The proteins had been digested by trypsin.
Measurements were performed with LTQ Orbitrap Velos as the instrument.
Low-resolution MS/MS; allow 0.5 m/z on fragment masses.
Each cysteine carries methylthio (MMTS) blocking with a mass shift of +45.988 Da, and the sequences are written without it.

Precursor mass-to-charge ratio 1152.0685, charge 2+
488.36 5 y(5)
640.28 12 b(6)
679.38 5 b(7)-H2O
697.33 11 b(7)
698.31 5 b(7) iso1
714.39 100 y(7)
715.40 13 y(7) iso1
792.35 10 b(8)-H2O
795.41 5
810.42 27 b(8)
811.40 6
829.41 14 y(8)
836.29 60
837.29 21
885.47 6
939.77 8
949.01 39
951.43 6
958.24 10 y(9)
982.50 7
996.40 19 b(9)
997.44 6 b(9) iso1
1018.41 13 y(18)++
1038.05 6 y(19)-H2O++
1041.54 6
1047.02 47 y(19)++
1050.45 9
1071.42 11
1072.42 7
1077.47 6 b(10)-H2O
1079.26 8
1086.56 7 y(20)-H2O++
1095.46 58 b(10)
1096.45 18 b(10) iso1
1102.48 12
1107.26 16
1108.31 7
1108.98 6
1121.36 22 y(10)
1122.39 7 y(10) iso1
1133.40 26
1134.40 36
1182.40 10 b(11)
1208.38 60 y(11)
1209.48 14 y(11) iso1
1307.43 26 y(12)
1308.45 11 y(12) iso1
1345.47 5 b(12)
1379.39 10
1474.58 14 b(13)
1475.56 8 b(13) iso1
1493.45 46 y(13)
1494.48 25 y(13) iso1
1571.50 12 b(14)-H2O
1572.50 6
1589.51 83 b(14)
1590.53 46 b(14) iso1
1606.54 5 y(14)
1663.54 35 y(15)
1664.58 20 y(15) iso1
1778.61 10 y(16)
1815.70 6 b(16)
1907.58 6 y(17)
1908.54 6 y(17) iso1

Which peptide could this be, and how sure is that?
* LPGKEDGIWVSYEDPEQAAAK (near certain)

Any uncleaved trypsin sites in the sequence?
1, on the C-terminal side of K4.